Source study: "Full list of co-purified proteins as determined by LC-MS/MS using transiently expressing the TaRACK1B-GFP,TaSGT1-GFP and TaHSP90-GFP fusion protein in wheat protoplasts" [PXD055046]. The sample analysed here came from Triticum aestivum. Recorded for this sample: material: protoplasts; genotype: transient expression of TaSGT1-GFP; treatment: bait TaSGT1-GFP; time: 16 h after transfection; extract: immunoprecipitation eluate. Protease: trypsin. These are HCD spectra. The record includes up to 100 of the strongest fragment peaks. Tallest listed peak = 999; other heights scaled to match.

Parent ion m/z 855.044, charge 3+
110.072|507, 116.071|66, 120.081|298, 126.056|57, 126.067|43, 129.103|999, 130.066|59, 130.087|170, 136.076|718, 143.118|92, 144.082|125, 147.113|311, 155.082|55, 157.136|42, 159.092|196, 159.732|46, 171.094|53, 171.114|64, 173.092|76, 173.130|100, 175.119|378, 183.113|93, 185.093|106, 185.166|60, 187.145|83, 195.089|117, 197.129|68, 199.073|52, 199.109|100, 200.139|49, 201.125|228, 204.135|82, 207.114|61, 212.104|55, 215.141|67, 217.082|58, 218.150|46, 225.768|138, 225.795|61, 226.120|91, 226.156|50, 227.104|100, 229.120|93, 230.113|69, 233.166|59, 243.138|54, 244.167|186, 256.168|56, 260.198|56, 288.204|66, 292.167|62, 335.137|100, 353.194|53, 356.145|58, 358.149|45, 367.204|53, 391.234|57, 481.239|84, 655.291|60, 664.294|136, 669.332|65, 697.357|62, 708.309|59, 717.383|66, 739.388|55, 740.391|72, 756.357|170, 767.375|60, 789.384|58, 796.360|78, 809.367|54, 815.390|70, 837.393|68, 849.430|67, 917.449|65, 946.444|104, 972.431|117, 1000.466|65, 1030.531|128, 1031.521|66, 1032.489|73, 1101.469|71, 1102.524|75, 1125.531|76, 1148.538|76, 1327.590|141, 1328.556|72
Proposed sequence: EVYEGEVTELSPEESESSTGGYGK
Chance of being right: 90%
Modified residues: none | Formula: C108H163N25O47 | Share of listed intensity explained: 38% | Bond coverage: 10 of 23 | Residues whose order the peaks leave open: E1-V2, Y3-S11, P12-E13, S15-E16, S18-T19
What each peak is: 147.11 = y1 +K, 204.14 = y2 +G, 367.20 = y3 +Y, 481.24 = y5 +GG, 669.33 = y7 +ST, 756.36 = y8 +S, 972.43 = y10 +SE, 1101.47 = y11 +E, 1327.59 = y13 +PE, 664.29 = y13++, 229.12 = b2 +EV, 129.10 = y1-H2O, 130.09 = y1-NH3, 655.29 = y13-H2O++, 201.13 = a2, 335.14 = int GGYG, 356.15 = int PEE, 136.08 = immonium Y